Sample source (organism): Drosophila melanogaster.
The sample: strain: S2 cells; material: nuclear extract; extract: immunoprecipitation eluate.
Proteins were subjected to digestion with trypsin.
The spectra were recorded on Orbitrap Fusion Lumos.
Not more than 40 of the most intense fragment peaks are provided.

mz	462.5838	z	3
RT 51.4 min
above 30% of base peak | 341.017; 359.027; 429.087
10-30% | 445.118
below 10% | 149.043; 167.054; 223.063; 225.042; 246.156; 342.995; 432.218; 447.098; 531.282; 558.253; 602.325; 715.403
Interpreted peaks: 246.16: y2, 432.22: y4, 531.28: y5, 602.33: y6, 715.40: y7, 558.25: b7
Rank 1: ASGEAAAIIAVADAR
ID confidence: 90%
Other candidates: none
Chemical formula: C58H100N18O21
Calculated monoisotopic mass: 1384.7310 Da
Matched intensity: 4%
Bonds covered: 6 of 14
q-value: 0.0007
Measured neutral mass: 1384.730 Da
Residues the ladder does not order: A1-A7, A12-D13, A14-R15